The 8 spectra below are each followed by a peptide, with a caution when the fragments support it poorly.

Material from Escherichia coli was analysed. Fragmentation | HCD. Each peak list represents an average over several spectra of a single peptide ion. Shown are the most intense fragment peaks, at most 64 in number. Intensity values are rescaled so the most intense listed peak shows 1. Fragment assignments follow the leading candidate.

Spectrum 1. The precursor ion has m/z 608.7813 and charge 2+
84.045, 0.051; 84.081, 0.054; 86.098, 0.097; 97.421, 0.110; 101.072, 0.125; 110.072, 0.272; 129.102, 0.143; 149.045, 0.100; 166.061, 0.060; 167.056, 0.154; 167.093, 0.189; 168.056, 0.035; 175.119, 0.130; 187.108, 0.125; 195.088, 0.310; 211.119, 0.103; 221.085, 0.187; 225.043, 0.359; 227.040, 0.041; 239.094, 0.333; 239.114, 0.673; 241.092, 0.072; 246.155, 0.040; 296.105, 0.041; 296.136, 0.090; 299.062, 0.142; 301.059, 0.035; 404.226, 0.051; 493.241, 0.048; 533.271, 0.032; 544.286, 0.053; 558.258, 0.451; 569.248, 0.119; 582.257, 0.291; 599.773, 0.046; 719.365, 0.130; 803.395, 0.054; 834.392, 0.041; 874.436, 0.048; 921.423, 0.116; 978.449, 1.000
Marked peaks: 175.119 y1, 246.155 y2, 404.226 y4, 533.271 y5, 719.365 y7, 834.392 y8, 921.423 y9, 978.449 y10, 558.258 y11^2, 239.114 b2, 296.136 b3, 211.119 a2, 599.773 precursor-H2O^2, 167.093 int HG-CO, 187.108 int SV, 195.088 int HG, 84.045 E-H2O immonium, 110.072 H immonium
Candidate: THGSDSVESAAR (confidence 99%)
Molecular formula: C47H77N17O21
Bond coverage: 9 of 11
From protein: Nucleoside diphosphate kinase (ndk, P0A763)

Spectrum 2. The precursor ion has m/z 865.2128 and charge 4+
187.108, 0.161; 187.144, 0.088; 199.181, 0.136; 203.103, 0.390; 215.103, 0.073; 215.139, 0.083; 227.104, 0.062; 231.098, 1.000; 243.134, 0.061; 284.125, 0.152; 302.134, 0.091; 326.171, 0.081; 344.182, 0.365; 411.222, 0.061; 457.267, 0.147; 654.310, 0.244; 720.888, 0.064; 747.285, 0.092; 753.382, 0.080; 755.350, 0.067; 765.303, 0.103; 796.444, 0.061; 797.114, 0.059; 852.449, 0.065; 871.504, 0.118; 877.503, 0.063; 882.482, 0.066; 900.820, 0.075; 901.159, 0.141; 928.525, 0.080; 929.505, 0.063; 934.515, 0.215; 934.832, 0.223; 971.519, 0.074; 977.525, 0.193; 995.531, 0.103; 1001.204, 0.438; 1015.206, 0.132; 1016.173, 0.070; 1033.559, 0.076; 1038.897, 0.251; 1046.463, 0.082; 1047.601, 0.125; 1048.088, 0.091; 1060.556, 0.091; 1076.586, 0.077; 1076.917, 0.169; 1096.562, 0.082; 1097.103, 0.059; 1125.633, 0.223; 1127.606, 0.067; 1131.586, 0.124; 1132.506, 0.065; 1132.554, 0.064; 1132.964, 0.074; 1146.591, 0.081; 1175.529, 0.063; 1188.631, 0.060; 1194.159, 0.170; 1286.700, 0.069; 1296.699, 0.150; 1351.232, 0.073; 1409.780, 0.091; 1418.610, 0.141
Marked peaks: 1296.699 y11, 1409.780 y12, 1125.633 y22^2, 1194.159 y23^2, 796.444 y23^3, 1286.700 y25^2, 900.820 y27^3, 934.515 y28^3, 977.525 y29^3, 1001.204 y30^3, 1038.897 y31^3, 1076.586 y32^3, 231.098 b2, 344.182 b3, 457.267 b4, 411.222 y7-NH3^2, 326.171 b3-H2O, 203.103 a2, 215.139 int EI-CO, 243.134 int EI, 284.125 int AET-H2O, 302.134 int AET, 901.159 y27^3 13C, 1076.917 y32^3 13C
Candidate: TEIIAETGAGQHGVASALASALLGLKC[Carbamidomethyl]RIYMGAK (confidence 90%)
Molecular formula: C150H253N43O46S2
Bond coverage: 11 of 33
From protein: Tryptophan synthase beta chain (trpB, P0A879)

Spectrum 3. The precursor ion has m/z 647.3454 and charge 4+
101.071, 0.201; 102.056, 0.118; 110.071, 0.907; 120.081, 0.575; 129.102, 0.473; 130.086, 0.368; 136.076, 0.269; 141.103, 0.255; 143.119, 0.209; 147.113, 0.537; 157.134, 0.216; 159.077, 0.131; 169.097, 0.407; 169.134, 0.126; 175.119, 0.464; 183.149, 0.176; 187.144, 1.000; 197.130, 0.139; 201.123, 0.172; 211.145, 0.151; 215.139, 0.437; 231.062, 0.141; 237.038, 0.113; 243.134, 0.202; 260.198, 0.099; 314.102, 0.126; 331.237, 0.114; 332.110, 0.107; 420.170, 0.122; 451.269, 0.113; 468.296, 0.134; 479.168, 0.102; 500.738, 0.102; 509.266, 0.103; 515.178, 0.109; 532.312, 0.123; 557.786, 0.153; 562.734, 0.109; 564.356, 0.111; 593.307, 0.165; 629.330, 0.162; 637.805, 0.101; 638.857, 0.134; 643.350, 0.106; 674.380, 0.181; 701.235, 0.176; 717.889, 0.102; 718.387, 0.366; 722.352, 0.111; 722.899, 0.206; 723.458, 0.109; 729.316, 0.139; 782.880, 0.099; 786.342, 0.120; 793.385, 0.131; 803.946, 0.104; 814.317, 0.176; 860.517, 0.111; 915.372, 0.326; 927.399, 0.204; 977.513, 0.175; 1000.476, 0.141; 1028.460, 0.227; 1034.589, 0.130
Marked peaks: 147.113 y1, 260.198 y2, 331.237 y3, 468.296 y4, 723.458 y7, 860.517 y8, 1034.589 y10, 638.857 y12^2, 674.380 y13^2, 722.899 y14^2, 215.139 b2, 129.102 y1-H2O, 130.086 y1-NH3, 451.269 y4-NH3, 197.130 b2-H2O, 187.144 a2, 102.056 E immonium, 110.071 H immonium
Candidate: TLC[Hex]LHEGIIPALESSHALAHALK (confidence 99%)
Molecular formula: C114H188N30O36S
Bond coverage: 11 of 22
From protein: Tryptophan synthase beta chain (trpB, P0A879)

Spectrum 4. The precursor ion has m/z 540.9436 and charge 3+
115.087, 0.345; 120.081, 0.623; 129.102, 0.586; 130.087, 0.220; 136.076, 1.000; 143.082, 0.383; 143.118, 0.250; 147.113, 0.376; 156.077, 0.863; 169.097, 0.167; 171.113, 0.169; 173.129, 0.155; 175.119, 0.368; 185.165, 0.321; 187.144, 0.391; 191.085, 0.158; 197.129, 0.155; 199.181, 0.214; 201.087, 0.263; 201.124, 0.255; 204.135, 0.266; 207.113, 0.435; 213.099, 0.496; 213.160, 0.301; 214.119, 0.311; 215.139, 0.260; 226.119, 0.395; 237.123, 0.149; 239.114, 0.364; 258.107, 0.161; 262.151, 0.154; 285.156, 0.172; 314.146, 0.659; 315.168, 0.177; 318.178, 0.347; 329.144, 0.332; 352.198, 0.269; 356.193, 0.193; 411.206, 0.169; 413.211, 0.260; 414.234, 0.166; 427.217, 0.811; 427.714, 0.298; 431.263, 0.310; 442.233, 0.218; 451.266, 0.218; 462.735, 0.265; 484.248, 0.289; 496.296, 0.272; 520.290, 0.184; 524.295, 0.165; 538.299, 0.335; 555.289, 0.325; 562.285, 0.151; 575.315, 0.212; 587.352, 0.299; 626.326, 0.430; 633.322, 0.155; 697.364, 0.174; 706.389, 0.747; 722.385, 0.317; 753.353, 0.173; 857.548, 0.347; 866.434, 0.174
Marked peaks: 156.077 y1, 213.099 y2, 314.146 y3, 413.211 y4, 207.113 y4^2, 484.248 y5, 555.289 y6, 626.326 y7, 697.364 y8, 239.114 b2, 352.198 b3, 451.266 b4, 538.299 b5, 318.178 b6^2, 706.389 b7, 427.217 b8^2, 462.735 b9^2, 520.290 b5-H2O, 214.119 int AAA, 285.156 int AAAA, 427.714 b8^2 13C
Candidate: THLVSPAM[Oxidation]AAAAAVTGH (confidence 99%)
Molecular formula: C69H113N21O22S
Bond coverage: 15 of 16
From protein: 3-isopropylmalate dehydratase large subunit (leuC, P0A6A6)

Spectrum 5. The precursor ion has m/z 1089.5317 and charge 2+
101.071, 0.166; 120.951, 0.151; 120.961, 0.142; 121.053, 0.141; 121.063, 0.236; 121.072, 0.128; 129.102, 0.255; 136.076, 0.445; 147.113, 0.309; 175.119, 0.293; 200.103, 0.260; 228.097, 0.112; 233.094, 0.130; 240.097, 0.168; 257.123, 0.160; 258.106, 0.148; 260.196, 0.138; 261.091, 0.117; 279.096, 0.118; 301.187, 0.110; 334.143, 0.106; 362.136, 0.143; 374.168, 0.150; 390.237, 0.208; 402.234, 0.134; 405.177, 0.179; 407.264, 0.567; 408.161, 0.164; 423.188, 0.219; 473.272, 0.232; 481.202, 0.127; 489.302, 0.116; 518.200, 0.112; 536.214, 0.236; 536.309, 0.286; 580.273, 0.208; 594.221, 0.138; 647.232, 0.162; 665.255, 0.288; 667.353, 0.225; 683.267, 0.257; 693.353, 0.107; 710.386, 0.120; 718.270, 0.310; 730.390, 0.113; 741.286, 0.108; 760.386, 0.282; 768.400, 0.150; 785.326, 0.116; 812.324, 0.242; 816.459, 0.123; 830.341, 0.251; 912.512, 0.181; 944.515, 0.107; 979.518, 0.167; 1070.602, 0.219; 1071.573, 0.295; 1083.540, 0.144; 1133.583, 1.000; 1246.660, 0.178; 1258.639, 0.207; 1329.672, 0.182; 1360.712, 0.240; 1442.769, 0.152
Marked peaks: 147.113 y1, 301.187 y3, 402.234 y4, 473.272 y5, 760.386 y8, 1133.583 y11, 1246.660 y12, 374.168 b4, 129.102 y1-H2O, 228.097 b3-H2O, 258.106 int ADA, 101.071 Q immonium, 136.076 Y immonium
Candidate: SSAQQTDVN[Deamidated]LPYITADATGPK (confidence 85%)
Molecular formula: C93H148N24O36
Bond coverage: 8 of 20
From protein: Chaperone protein DnaK (dnaK, P0A6Y8)

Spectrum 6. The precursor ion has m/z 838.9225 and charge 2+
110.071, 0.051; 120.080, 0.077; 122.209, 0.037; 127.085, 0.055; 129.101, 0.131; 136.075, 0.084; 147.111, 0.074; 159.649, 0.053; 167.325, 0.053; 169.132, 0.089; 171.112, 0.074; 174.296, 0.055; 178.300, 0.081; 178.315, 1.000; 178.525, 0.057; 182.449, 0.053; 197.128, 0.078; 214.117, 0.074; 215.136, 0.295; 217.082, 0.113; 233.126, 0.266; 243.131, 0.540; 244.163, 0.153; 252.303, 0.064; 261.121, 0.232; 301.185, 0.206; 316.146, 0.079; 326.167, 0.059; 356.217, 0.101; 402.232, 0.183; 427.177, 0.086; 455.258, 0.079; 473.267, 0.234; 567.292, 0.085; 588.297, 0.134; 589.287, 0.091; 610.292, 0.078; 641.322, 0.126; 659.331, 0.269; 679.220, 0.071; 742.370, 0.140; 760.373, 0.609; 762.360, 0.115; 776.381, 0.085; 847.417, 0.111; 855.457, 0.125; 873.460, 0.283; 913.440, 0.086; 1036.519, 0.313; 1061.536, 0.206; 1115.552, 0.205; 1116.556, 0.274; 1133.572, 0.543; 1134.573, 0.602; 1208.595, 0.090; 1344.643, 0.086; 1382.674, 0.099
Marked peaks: 147.111 y1, 244.163 y2, 301.185 y3, 402.232 y4, 473.267 y5, 588.297 y6, 659.331 y7, 760.373 y8, 873.460 y9, 1036.519 y10, 1133.572 y11, 567.292 y11^2, 217.082 b2, 316.146 b3, 129.101 y1-H2O, 455.258 y5-H2O, 742.370 y8-H2O, 855.457 y9-H2O, 1115.552 y11-H2O, 1116.556 y11-NH3, 1344.643 y13-NH3, 197.128 int IT-H2O, 215.136 int IT, 233.126 int PY-CO, 261.121 int PY, 326.167 int N[Deamidated]LP, 136.075 Y immonium, 1134.573 y11 13C
Candidate: TDVN[Deamidated]LPYITADATGPK (confidence 99%)
Molecular formula: C74H117N17O27
Bond coverage: 13 of 15
From protein: Chaperone protein DnaK (dnaK, P0A6Y8)

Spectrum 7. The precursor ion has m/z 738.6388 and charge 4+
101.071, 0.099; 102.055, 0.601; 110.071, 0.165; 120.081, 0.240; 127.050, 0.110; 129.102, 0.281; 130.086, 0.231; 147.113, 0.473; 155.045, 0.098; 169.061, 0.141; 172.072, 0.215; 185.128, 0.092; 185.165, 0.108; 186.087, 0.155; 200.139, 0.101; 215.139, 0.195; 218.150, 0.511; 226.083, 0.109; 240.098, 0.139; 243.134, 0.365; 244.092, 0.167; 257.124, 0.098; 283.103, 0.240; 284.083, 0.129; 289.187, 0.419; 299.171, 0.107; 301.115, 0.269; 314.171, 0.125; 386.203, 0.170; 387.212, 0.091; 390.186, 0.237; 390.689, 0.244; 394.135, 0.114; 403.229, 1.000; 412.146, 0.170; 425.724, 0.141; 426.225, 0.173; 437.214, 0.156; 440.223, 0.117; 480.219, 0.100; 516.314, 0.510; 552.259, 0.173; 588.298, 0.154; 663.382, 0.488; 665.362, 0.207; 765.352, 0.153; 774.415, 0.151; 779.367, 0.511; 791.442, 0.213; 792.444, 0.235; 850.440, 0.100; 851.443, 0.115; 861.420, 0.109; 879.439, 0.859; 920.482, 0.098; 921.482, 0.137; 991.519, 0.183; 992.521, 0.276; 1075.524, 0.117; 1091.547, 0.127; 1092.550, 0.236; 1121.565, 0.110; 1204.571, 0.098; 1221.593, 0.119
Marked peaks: 147.113 y1, 218.150 y2, 289.187 y3, 403.229 y4, 516.314 y5, 663.382 y6, 791.442 y7, 920.482 y8, 850.440 b22^3, 129.102 y1-H2O, 130.086 y1-NH3, 200.139 y2-H2O, 386.203 y4-NH3, 774.415 y7-NH3, 879.439 y16-H2O^2, 186.087 int NA, 215.139 int LE-CO, 243.134 int LE, 257.124 int NAA, 299.171 int INA, 437.214 int LGEH, 480.219 int HNID, 101.071 Q immonium, 102.055 E immonium, 110.071 H immonium, 120.081 F immonium, 387.212 y4-NH3 13C
Candidate: SRIQVRLGEHNIDVLEGN[Deamidated]EQFINAAK (confidence 60%); alternatively SRIQVRLGEHN[Deamidated]IDVLEGNEQFINAAK (confidence 25%)
Same sequence; the site is what is uncertain.

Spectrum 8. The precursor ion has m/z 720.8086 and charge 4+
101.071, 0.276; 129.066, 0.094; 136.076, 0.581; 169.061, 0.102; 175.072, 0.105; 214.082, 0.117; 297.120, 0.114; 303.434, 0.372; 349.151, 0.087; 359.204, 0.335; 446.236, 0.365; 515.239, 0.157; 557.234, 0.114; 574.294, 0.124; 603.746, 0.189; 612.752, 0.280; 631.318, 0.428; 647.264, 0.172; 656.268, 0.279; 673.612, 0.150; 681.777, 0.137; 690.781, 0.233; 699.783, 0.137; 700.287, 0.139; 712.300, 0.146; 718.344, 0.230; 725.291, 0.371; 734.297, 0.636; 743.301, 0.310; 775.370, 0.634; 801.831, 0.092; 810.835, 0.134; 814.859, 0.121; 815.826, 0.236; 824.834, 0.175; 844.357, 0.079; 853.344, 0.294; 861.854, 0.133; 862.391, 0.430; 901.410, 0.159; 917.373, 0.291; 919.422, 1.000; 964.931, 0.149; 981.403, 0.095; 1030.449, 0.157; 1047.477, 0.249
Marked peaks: 359.204 y3, 446.236 y4, 574.294 y5, 631.318 y6, 718.344 y7, 775.370 y8, 919.422 y10, 1047.477 y11, 175.072 b2, 612.752 b13^2, 656.268 b14^2, 699.783 b15^2, 743.301 b16^2, 824.834 b17^2, 853.344 b18^2, 917.373 b19^2, 981.403 b20^2, 673.612 b21^3, 901.410 y10-H2O, 1030.449 y11-NH3, 515.239 y11-H2O^2, 603.746 b13-H2O^2, 647.264 b14-H2O^2, 690.781 b15-H2O^2, 734.297 b16-H2O^2, 815.826 b17-H2O^2, 349.151 int YGQ, 101.071 Q immonium, 136.076 Y immonium, 700.287 b15^2 13C
Candidate: SSSHGQHGSGSSQSSSYGQQGSGSGQSPSR (confidence 99%)
Molecular formula: C110H170N42O50
Bond coverage: 16 of 29